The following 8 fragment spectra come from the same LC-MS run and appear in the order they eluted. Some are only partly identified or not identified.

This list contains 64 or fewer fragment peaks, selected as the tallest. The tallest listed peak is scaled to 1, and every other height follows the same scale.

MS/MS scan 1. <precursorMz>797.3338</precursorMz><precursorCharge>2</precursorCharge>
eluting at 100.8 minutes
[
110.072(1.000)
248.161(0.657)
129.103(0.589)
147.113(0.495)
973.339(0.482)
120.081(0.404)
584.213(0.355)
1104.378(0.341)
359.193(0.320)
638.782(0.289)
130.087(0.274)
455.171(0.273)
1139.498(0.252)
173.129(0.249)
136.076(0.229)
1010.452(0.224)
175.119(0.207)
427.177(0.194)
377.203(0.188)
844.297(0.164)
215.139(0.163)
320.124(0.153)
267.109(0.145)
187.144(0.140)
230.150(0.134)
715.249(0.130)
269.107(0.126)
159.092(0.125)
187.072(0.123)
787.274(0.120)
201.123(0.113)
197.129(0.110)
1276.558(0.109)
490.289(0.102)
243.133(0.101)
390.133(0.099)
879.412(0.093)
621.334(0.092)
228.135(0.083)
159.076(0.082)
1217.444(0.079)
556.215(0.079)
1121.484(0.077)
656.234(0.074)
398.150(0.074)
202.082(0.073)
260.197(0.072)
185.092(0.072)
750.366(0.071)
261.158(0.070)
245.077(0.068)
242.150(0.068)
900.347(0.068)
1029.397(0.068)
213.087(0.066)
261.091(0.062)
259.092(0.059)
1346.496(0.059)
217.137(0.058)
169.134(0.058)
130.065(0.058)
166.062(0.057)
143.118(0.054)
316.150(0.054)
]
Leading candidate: DAMHEMEEMIETK
Assignment confidence: firm, 99%
Modifications: none; Theoretical neutral mass: 1592.6521 Da; Bond coverage: 11 of 12; Precursor neutral mass: 1592.653 Da
Peak annotations: immonium H (110.07); y2+ (248.16); y1-H2O+ (129.10); y1+ (147.11); b8+ (973.34); b5+ (584.21); b9+ (1104.38); y3-H2O+ (359.19); y10++ (638.78); y1-NH3+ (130.09); b4+ (455.17); y9+ (1139.50); y8+ (1010.45); a4+ (427.18); y3+ (377.20); b7+ (844.30); internal-IE-CO (215.14); internal-HE (267.11); y2-H2O+ (230.15); b6+ (715.25); internal-MH (269.11); b2+ (187.07); y10+ (1276.56); y4+ (490.29); internal-IE (243.13); internal-EME (390.13); y7+ (879.41); y5+ (621.33); a2+ (159.08); a5+ (556.22); y9-H2O+ (1121.48); internal-MHE (398.15); y6+ (750.37); internal-EM (261.09); internal-EE (259.09); b11+ (1346.50)

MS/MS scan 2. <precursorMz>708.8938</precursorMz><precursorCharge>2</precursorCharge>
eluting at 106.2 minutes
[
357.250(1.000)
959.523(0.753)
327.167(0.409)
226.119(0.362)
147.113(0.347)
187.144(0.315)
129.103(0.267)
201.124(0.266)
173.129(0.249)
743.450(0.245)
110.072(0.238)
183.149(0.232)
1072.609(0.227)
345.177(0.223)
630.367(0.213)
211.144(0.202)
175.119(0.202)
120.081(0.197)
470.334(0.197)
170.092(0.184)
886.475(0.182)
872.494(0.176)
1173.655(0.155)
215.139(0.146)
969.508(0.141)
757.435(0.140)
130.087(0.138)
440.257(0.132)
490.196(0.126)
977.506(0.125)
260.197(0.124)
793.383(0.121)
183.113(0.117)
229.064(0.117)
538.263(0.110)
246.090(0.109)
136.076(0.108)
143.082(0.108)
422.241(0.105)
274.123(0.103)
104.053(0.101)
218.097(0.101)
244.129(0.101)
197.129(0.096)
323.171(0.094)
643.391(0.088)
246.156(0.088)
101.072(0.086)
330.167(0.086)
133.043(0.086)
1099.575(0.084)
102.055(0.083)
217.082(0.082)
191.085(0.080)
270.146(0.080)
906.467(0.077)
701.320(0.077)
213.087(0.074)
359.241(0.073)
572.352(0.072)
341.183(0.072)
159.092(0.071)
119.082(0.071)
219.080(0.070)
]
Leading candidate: GSVTLSEIC(+57.02)LPLK
Assignment confidence: firm, 99%
Modifications: carbamidomethylation on C9; Theoretical neutral mass: 1415.7694 Da; Bond coverage: 10 of 12; Precursor neutral mass: 1415.773 Da
Peak annotations: y3+ (357.25); y8+ (959.52); b4-H2O+ (327.17); b3-H2O+ (226.12); y1+ (147.11); internal-TL-CO (187.14); y1-H2O+ (129.10); internal-VT (201.12); internal-VT-CO (173.13); y6+ (743.45); internal-LP-CO (183.15); y9+ (1072.61); b4+ (345.18); y5+ (630.37); internal-LP (211.14); y4+ (470.33); y7+ (872.49); y10+ (1173.66); internal-TL (215.14); y1-NH3+ (130.09); internal-SEIC(+57.02) (490.20); y2+ (260.20); internal-VT-H2O (183.11); internal-IC(+57.02) (274.12); b3+ (244.13); internal-TL-H2O (197.13); internal-LSE (330.17); immonium C(cam) (133.04); immonium E (102.06); internal-SE (217.08)

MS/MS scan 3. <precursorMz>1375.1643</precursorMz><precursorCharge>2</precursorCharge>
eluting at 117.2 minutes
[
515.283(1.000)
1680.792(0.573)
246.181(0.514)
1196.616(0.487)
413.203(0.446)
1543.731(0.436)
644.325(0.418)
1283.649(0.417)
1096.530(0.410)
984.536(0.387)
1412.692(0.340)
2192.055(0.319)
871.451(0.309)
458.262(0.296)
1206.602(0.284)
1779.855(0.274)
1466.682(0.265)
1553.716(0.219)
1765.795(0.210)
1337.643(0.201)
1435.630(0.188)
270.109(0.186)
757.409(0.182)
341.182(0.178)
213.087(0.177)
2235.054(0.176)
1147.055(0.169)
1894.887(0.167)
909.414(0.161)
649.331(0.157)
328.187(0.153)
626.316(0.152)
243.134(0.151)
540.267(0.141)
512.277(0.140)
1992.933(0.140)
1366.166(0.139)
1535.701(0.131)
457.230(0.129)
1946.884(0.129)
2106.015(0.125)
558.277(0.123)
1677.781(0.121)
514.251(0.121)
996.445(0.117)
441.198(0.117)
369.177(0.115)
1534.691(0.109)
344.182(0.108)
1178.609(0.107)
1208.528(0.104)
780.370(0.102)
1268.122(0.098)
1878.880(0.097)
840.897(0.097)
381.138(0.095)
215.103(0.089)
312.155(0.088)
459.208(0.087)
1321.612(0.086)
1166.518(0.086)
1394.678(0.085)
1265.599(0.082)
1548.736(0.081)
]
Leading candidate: VDLETPSLDVHMESPDINIEGPDVK
Assignment confidence: firm, 99%
Modifications: none; Theoretical neutral mass: 2748.3164 Da; Bond coverage: 18 of 24; Precursor neutral mass: 2748.314 Da
Peak annotations: y5+ (515.28); y15+ (1680.79); y2+ (246.18); y11+ (1196.62); internal-PSLD (413.20); y14+ (1543.73); y6+ (644.33); y12+ (1283.65); y20++ (1096.53); y9+ (984.54); y13+ (1412.69); y20+ (2192.06); y8+ (871.45); y4+ (458.26); b11+ (1206.60); y16+ (1779.86); b13+ (1466.68); b14+ (1553.72); b16+ (1765.80); b12+ (1337.64); internal-GPD (270.11); y7+ (757.41); internal-PD (213.09); b20+ (2235.05); y21++ (1147.06); y17+ (1894.89); internal-PSLDVH (649.33); b3+ (328.19); y6-H2O+ (626.32); internal-LE (243.13); b5-H2O+ (540.27); b18+ (1992.93); precursor-H2O++ (1366.17); b14-H2O+ (1535.70); b4+ (457.23); b19+ (2106.02); b5+ (558.28); internal-GPDV (369.18); y3-NH3+ (344.18); y11-H2O+ (1178.61); y23++ (1268.12); b17+ (1878.88); y15++ (840.90); b2+ (215.10); internal-PDV (312.16); internal-DLET (459.21); y13-H2O+ (1394.68)

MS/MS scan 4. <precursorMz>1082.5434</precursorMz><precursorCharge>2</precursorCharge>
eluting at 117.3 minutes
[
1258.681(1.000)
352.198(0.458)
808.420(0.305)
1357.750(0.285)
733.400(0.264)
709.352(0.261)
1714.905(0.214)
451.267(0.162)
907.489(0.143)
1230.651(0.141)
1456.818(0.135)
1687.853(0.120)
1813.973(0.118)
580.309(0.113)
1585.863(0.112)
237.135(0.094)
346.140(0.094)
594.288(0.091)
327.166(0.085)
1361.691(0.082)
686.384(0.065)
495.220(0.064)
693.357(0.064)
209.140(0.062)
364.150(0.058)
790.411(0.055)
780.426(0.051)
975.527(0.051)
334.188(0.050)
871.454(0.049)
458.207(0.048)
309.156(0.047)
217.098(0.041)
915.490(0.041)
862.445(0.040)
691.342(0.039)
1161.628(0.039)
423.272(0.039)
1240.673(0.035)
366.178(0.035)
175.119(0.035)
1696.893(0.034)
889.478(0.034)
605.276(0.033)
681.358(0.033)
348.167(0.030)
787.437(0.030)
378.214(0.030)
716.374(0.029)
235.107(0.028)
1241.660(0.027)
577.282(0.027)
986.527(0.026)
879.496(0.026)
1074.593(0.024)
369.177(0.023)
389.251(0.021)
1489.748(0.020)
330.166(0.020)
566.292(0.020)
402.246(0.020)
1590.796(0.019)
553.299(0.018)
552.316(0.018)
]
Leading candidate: FSELPTQMFPAGATPAEITR
Assignment confidence: good, 90%
Modifications: none; Theoretical neutral mass: 2163.0670 Da; Bond coverage: 13 of 19; Precursor neutral mass: 2163.072 Da
Peak annotations: y12+ (1230.65); y16+ (1687.85); b3-H2O+ (346.14); y13+ (1361.69); y6+ (686.38); b3+ (364.15); b2-H2O+ (217.10); y9+ (915.49); y1+ (175.12); y7+ (787.44); b2+ (235.11); y10+ (986.53); y3+ (389.25); y14+ (1489.75); y15+ (1590.80)

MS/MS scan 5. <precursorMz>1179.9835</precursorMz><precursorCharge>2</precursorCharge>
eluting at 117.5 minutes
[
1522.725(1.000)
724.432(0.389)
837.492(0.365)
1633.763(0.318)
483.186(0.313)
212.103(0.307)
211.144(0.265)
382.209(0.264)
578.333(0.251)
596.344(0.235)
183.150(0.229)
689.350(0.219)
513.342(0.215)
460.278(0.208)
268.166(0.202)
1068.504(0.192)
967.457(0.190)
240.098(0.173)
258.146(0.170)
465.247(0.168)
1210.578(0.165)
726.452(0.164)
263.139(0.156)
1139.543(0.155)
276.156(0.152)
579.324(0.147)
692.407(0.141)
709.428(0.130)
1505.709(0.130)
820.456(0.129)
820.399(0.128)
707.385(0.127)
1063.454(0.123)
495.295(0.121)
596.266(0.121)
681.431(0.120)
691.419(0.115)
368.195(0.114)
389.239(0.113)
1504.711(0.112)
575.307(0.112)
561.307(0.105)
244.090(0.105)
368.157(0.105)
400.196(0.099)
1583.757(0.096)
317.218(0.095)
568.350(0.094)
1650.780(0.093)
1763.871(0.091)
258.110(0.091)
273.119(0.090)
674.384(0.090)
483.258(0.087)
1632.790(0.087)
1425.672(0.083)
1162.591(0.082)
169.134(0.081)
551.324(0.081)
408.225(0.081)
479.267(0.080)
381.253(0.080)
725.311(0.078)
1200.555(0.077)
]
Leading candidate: EQQDLEFAKEMAEDDDDSFP
Assignment confidence: tentative, 60%
Could also be: something unlisted, tentative, 40%
Precursor neutral mass: 2357.952 Da
Peak annotations: b4-H2O+ (483.19); b2-H2O+ (240.10); y2+ (263.14); b5-H2O+ (596.27); b3-H2O+ (368.16); b2+ (258.11); b6-H2O+ (725.31); b10-H2O+ (1200.56)
Another precursor seems to contribute: LPIGNTIQPSQAATFMNDAIEK (2+), giving b2+ (211.14); y2+ (276.16); b4+ (381.25); y3+ (389.24); y4+ (460.28); b5+ (495.30); y5+ (575.31); b6+ (596.34); y6+ (689.35); b7+ (709.43); y8+ (967.46); y9+ (1068.50); y10+ (1139.54); y11+ (1210.58); y13+ (1425.67); y14+ (1522.73); y15+ (1650.78); y16+ (1763.87)

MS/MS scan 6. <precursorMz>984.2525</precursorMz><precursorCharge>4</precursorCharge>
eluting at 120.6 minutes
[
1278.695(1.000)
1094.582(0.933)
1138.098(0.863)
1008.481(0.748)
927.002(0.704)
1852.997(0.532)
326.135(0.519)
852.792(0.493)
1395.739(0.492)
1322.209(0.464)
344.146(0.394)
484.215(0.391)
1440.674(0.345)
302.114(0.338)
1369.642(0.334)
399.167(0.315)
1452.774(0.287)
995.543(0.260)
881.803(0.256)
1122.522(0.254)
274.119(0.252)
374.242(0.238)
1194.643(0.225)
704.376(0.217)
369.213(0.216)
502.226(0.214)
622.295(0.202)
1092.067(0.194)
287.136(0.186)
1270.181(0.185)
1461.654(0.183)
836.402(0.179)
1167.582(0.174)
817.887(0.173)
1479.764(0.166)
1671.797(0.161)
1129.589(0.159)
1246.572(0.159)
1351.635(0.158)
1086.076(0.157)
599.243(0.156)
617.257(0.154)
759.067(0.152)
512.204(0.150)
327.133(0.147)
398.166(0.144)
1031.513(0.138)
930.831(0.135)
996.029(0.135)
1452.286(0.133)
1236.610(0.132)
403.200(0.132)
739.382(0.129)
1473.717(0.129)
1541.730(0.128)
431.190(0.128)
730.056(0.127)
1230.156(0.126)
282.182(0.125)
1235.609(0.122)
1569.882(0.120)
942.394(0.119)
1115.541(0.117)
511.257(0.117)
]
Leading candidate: EVDWSQNTAIFSPAISPTHPGEGLVLRPLC(+57.02)TADLNK
Assignment confidence: good, 90%
Modifications: carbamidomethylation on C30; Theoretical neutral mass: 3932.9731 Da; Bond coverage: 14 of 35; Precursor neutral mass: 3932.981 Da
Peak annotations: y24++ (1278.70); y20++ (1094.58); y21++ (1138.10); y17++ (927.00); y17+ (1853.00); b3-H2O+ (326.14); y24+++ (852.79); y26++ (1395.74); y25++ (1322.21); b3+ (344.15); internal-DW (302.11); y25+++ (881.80); internal-WS (274.12); y3+ (374.24); y22++ (1194.64); internal-SPAI (369.21); internal-NTA (287.14); y24-NH3++ (1270.18); y21-NH3++ (1129.59); y20-NH3++ (1086.08); b5-H2O+ (599.24); b5+ (617.26); y21+++ (759.07); y9+ (1031.51); y26+++ (930.83); y27++ (1452.29); internal-FSPA (403.20); internal-SQNT (431.19); y20+++ (730.06); y23++ (1230.16); internal-PAI (282.18); y14+ (1569.88); b8-H2O+ (942.39)

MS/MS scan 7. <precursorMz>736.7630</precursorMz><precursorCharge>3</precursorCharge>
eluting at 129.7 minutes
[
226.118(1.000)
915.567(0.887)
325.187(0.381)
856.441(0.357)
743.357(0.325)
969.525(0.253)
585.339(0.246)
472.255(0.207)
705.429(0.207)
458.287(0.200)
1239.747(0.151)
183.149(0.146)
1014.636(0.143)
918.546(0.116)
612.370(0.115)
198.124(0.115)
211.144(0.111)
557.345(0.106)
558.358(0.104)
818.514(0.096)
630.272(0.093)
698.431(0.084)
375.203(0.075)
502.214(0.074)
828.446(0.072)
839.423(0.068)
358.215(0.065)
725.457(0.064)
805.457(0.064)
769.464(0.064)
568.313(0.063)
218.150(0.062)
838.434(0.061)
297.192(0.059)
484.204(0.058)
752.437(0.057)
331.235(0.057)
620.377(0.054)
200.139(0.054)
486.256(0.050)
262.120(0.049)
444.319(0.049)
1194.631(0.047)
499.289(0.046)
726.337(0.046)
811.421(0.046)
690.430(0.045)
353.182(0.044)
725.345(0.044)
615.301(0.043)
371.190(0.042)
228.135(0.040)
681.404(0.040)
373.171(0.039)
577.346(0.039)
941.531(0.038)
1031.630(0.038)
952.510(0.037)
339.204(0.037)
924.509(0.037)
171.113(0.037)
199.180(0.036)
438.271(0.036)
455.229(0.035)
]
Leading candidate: DEKEQLIIPQVPLFNILAK
Assignment confidence: firm, 99%
Modifications: none; Theoretical neutral mass: 2207.2566 Da; Bond coverage: 14 of 18; Precursor neutral mass: 2207.267 Da
Peak annotations: internal-PQ (226.12); y8+ (915.57); internal-PQV (325.19); b7+ (856.44); b6+ (743.36); b8+ (969.53); internal-PLFNI (585.34); internal-PLFN (472.26); y6+ (705.43); y8++ (458.29); y11+ (1239.75); internal-IP-CO (183.15); y9+ (1014.64); y16++ (918.55); internal-PQ-CO (198.12); internal-IP (211.14); y5+ (558.36); y7+ (818.51); b5+ (630.27); internal-LFN (375.20); b4+ (502.21); a7+ (828.45); internal-PLF (358.22); y2+ (218.15); b7-H2O+ (838.43); b4-H2O+ (484.20); y3+ (331.24); y11++ (620.38); y2-H2O+ (200.14); internal-FN (262.12); y4+ (444.32); b10+ (1194.63); internal-KEQL (499.29); b6-NH3+ (726.34); internal-EQL-H2O (353.18); b6-H2O+ (725.35); internal-EQL (371.19); internal-QV (228.14); b3+ (373.17); a8+ (941.53); internal-IPQ (339.20); internal-IPQV (438.27)

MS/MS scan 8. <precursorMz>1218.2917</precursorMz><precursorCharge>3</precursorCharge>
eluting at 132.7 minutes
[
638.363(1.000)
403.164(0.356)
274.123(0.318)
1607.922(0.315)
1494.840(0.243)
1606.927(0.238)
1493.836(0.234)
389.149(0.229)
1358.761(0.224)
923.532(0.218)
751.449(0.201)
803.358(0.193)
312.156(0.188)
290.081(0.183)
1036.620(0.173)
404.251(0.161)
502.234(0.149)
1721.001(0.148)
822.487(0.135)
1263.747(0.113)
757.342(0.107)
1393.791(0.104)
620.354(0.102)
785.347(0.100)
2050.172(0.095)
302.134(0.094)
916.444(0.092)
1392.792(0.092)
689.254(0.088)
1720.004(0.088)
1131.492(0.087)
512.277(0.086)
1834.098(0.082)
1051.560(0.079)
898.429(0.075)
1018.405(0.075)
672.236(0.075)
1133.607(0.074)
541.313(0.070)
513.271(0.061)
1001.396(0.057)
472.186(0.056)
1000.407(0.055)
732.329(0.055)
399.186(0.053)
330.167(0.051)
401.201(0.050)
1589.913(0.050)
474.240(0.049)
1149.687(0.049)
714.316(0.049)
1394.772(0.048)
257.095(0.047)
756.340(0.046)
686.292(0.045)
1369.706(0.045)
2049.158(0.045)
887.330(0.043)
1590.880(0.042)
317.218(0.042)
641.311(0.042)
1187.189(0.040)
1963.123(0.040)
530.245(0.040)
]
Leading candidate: LC(+57.02)EVTEAIGDC(+57.02)ENLSELILTENLLTALPHSLGK
Assignment confidence: firm, 99%
Modifications: carbamidomethylation on C2 and carbamidomethylation on C11; Theoretical neutral mass: 3651.8376 Da; Bond coverage: 21 of 32; Precursor neutral mass: 3651.853 Da
Peak annotations: y6+ (638.36); b3+ (403.16); b2+ (274.12); y15+ isotope (1607.92); y14+ isotope (1494.84); y15+ (1606.93); y14+ (1493.84); internal-C(+57.02)EV (389.15); y9+ (923.53); y7+ (751.45); b7+ (803.36); internal-EVT-H2O (312.16); internal-C(+57.02)E (290.08); y10+ (1036.62); y4+ (404.25); b4+ (502.23); y16+ isotope (1721.00); y8+ (822.49); y12+ (1263.75); y13+ isotope (1393.79); y6-H2O+ (620.35); b7-H2O+ (785.35); y19+ isotope (2050.17); internal-TEA (302.13); b8+ (916.44); y13+ (1392.79); y16+ (1720.00); b8-H2O+ (898.43); y5+ (541.31); b6+ (732.33); internal-EVT (330.17); internal-VTEA (401.20); y15-NH3+ (1589.91); a4+ (474.24); y11+ (1149.69); b6-H2O+ (714.32); y19+ (2049.16); y3+ (317.22)

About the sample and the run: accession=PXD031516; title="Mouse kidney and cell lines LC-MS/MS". The sample was obtained from Mus musculus. Sample details: genotype: wild type. For digestion, trypsin was used. Fragmentation type: HCD.